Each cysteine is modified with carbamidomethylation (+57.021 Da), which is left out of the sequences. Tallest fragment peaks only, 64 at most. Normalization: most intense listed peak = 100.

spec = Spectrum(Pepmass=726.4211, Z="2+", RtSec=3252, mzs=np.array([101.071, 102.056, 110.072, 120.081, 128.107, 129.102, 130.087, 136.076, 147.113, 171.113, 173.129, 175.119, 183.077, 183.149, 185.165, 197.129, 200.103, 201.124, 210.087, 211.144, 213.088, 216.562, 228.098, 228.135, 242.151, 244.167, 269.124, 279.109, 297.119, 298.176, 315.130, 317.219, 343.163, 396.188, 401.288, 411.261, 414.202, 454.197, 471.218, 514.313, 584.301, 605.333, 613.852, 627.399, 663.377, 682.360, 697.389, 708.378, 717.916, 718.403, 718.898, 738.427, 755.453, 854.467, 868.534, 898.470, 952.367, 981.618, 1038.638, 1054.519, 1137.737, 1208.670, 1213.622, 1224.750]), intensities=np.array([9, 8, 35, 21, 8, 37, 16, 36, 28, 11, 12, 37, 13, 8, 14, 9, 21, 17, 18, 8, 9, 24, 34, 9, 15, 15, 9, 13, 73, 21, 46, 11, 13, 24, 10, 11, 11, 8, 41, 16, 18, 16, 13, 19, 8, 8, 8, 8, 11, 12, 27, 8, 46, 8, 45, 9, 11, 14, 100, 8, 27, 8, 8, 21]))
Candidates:
1) (+26)-NSSVGLIQLNRPK, 90%
PTMs: an acetaldehyde adduct on the N-terminus | Share of listed intensity explained: 59% | Cleavages seen: 10 of 12 | Order not fixed by the main ion series: N1-S2, N10-R11
Interpreted peaks: 147.11 is y1 +K; 244.17 is y2 +P; 514.31 is y4 +NR; 627.40 is y5 +L; 755.45 is y6 +Q; 868.53 is y7 +I; 981.62 is y8 +L; 1038.64 is y9 +G; 1224.75 is y11 +SV; 228.10 is b2 +(+26)-NS; 315.13 is b3 +S; 414.20 is b4 +V; 471.22 is b5 +G; 584.30 is b6 +L; 697.39 is b7 +I; 1208.67 is b11; 129.10 is y1-H2O; 130.09 is y1-NH3; 738.43 is y6-NH3; 210.09 is b2-H2O; 297.12 is b3-H2O; 396.19 is b4-H2O; 454.20 is b5-NH3; 200.10 is a2; 717.92 is p-NH3(2+); 171.11 is internal GL; 228.14 is internal LN; 242.15 is internal IQ; 101.07 is immonium Q

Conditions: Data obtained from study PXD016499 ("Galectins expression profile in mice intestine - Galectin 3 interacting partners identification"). The material is from Mus musculus. Sample details: strain: C57BL/6; material: jejunum enterocytes. Proteolytic enzyme: trypsin. Dissociation method: HCD.